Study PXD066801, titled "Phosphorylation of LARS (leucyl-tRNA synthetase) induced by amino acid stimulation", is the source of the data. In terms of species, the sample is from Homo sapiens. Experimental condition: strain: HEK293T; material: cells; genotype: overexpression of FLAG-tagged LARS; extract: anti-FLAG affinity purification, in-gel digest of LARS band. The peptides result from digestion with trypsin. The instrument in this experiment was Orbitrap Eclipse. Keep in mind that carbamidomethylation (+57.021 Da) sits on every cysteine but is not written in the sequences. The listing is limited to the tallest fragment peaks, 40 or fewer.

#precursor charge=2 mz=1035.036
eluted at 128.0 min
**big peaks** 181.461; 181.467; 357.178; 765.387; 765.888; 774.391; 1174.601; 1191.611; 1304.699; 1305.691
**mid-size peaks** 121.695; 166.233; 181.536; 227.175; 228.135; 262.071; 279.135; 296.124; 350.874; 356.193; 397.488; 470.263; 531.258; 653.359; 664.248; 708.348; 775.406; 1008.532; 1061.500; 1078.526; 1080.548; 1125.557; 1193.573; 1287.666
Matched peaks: 296.124 is y2+ +NY, 765.387 is y6+, 356.193 is b3+ +QNI, 708.348 is b6+ +QSH, 1078.526 is b10+, 1191.611 is b11+ +L, 1304.699 is b12+ +I, 774.391 is b14++ +QD, 1061.500 is b10-NH3+, 531.258 is b10-NH3++, 1287.666 is b12-NH3+, 765.888 is b14-NH3++, 227.175 is int(LI), 228.135 is int(NI), 357.178 is int(IQD), 470.263 is int(LIQD), 1305.691 is b12+ isotope
Top candidate: QNIQSHLGEALIQDLINY 85% or anything else 15%
Mods: none; Molecular formula: C91H145N25O30; Calculated mass: 2068.0589 Da; Intensity explained: 60%; Organism: Homo sapiens; Observed mass: 2068.057 Da; Residues the ladder does not order: Q1-I3, Q4-H6, L7-A10, Q13-D14, N17-Y18